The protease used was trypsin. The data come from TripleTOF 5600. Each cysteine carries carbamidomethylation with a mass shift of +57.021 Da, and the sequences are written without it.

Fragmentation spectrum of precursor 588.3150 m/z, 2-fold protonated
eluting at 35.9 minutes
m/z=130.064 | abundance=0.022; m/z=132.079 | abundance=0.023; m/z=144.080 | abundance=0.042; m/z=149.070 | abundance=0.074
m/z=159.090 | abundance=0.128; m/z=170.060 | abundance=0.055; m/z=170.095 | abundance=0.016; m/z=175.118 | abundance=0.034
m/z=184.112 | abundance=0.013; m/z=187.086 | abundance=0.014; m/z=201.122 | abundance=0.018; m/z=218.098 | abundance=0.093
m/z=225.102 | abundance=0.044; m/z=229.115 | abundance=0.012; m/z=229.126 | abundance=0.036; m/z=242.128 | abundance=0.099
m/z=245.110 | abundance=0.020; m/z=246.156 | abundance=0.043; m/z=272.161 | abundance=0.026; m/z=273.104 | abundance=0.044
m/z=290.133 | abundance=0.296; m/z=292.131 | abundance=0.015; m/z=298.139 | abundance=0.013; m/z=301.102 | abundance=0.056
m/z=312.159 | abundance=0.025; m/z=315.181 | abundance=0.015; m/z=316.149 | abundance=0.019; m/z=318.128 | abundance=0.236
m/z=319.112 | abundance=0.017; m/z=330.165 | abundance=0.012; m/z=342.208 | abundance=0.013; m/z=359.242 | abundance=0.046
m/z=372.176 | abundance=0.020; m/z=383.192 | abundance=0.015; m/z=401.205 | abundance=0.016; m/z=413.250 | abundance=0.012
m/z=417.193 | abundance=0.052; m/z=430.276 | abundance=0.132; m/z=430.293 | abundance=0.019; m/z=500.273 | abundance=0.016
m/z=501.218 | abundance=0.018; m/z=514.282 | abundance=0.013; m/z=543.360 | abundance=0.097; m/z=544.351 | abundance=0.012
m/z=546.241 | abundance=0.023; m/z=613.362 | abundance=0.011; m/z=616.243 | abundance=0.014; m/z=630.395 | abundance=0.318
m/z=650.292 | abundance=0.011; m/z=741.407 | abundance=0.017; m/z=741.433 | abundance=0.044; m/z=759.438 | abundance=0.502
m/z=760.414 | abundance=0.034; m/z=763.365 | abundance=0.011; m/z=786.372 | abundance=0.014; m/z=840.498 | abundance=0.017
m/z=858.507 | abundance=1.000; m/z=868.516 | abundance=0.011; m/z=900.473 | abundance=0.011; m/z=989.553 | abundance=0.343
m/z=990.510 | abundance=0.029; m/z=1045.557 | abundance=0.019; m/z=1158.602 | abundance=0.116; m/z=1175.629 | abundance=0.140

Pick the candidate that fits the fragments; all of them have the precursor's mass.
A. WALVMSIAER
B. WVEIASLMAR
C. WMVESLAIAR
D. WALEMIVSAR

C: WMVESLAIAR.

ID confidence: very high, 99%
Peak labels: 858.507 = y8, 759.438 = y7, 989.553 = y9, 630.395 = y6, 290.133 = a2, 318.128 = b2, 1175.629 = prec, 430.276 = y4, 159.090 = Imm-W, 543.360 = y5, 417.193 = b3, 359.242 = y3, 741.433 = y7-18, 246.156 = y2, 229.126 = y2-17, 175.118 = y1, 272.161 = SLA internal, 312.159 = ESL-18 internal, 546.241 = b4, 316.149 = VES internal, 201.122 = SL internal, 840.498 = y8-18, 401.205 = ESLA internal, 342.208 = y3-17, 298.139 = VES-18 internal, 330.165 = ESL internal, 413.250 = y4-17, 613.362 = y6-17